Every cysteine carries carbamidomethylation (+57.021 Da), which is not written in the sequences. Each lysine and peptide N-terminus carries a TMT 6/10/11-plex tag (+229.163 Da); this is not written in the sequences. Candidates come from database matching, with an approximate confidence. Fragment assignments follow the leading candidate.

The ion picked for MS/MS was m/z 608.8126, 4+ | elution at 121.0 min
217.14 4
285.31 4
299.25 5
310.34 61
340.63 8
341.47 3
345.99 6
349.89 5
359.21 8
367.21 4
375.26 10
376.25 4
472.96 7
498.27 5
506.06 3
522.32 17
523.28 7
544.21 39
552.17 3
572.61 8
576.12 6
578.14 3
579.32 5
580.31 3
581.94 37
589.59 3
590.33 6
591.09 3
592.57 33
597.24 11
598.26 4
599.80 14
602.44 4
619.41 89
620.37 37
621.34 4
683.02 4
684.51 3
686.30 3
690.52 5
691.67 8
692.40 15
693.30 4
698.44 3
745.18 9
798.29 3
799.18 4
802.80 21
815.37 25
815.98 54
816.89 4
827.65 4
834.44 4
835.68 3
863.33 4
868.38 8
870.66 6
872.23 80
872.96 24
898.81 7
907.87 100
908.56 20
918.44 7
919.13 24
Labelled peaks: [(310.34, "y5(2+)"), (367.21, "b1"), (375.26, "y3"), (498.27, "b2"), (522.32, "y4"), (523.28, "y4+i"), (544.21, "b12(3+)"), (581.94, "b13(3+)"), (597.24, "b3"), (598.26, "b3+i"), (619.41, "y5"), (620.37, "y5+i"), (690.52, "y6"), (698.44, "b4"), (745.18, "y13(2+)"), (802.80, "y14(2+)"), (815.37, "b12(2+)"), (868.38, "y15(2+)"), (872.23, "b13(2+)"), (907.87, "b14(2+)")]
Proposed sequence: HMVTMDGVREEDLAPFSLR 0.99
Monoisotopic mass: 2431.2191 Da; Mass error: +0.9 ppm; Bonds covered: 11 of 18; Protein: E3 ubiquitin-protein ligase RNF213 (RNF213, Q63HN8); Organism: Homo sapiens; Measured neutral mass: 2431.221 Da

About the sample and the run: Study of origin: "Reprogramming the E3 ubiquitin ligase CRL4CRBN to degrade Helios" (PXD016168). The origin of the sample is Homo sapiens. Sample conditions: run type: fraction series; strain: Jurkat; material: cells; health: T-cell acute lymphoblastic leukemia cell line; time: 4 hours; tmt channels: vehicle (DMSO) x3, ALV1 1 µM, ALV2 1 µM; fraction: 22. The proteins were cleaved with trypsin. Run on Orbitrap Fusion Lumos, fragmented with CID. Fragment masses are of low resolution, good to about 0.5 m/z.